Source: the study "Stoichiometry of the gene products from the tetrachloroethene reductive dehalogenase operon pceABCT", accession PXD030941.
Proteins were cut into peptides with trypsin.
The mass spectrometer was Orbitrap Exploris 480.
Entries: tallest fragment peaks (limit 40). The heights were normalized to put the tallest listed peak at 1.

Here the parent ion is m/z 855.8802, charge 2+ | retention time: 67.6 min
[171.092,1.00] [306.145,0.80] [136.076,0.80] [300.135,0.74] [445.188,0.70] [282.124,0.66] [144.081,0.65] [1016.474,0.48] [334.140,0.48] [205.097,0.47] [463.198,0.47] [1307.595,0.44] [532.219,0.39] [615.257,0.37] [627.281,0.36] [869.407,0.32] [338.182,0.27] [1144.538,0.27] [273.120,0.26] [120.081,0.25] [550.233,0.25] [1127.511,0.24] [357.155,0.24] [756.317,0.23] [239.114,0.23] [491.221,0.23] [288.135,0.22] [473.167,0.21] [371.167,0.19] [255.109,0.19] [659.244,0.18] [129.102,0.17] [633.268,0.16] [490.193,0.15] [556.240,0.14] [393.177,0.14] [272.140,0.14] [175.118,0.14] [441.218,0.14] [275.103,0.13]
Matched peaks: F immonium = 120.081, y1-H2O = 129.102, Y immonium = 136.076, b3-H2O = 255.109, b3 = 273.120, y3 = 441.218, y5 = 627.281, y6 = 756.317, y7 = 869.407, y8 = 1016.474, y9-NH3 = 1127.511, y9 = 1144.538, y10 = 1307.595
Top hit: ANSMYQFLEGEYMK (near certain)
Modified residues: none | Molecular formula: C76H111N17O24S2 | Matched intensity: 30% | Bond coverage: 8 of 13 | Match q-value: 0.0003 | Observed mass: 1709.746 Da